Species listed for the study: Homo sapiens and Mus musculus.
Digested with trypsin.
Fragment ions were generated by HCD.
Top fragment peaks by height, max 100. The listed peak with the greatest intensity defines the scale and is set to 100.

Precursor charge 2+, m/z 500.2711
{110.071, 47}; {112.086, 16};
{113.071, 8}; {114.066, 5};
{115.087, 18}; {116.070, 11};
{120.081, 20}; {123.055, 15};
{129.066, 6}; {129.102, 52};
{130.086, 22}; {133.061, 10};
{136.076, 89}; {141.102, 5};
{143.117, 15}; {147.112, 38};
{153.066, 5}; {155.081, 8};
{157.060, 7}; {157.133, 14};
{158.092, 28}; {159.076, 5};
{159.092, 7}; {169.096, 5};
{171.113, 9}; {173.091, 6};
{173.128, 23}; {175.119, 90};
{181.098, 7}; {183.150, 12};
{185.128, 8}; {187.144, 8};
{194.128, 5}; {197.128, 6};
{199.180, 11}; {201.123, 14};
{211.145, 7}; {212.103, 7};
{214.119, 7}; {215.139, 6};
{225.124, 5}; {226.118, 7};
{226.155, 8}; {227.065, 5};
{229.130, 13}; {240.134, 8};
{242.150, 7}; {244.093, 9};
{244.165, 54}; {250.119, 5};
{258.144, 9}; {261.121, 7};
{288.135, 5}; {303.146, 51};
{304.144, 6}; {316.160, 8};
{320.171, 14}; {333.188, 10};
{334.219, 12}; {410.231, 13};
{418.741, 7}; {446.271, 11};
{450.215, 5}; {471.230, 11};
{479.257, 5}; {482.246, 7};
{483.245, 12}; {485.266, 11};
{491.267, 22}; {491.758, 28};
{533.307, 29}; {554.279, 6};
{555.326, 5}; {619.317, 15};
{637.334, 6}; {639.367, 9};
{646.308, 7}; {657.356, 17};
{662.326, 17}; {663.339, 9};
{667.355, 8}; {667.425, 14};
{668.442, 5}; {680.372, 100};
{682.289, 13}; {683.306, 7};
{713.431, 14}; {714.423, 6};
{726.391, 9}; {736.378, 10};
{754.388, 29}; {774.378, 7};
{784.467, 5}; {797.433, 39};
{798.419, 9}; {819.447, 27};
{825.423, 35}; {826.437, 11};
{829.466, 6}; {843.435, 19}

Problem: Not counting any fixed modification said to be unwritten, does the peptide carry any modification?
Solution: Negative.

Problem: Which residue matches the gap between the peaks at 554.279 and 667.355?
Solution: That is a gap of 113.076, so it matches leucine or isoleucine (L/I) (residue mass 113.084).

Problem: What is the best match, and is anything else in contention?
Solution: YRFSLSAR
Assignment confidence: secure, 99%
Competing matches: n/a

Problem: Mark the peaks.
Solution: imm(R-NH3) 112.086, imm(F) 120.081, imm(Y) 136.076, y1-NH3 158.092, int(SA) 159.076, int(SL-CO) 173.128, y1 175.119, int(SL) 201.123, y2-NH3 229.130, b2-NH3 303.146, y3-NH3 316.160, b2 320.171, y3 333.188, y7-NH3^2+ 410.231, y7^2+ 418.741, y4 446.271, b3-NH3 450.215, precursor-H2O^2+ 491.267, precursor-NH3^2+ 491.758, y5 533.307, b4 554.279, y6-NH3 663.339, b5 667.355, y6 680.372, a6 726.391, b6-H2O 736.378, b6 754.388, a7 797.433, y7-NH3 819.447, b7 825.423

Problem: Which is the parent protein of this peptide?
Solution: Neurofascin (Nfasc, Q810U3, Mus musculus), residues 896 to 903.

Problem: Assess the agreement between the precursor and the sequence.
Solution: Error -2.1 ppm vs. calculated m/z 500.2722.

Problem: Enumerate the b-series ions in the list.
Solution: b2, b4, b5, b6 and b7.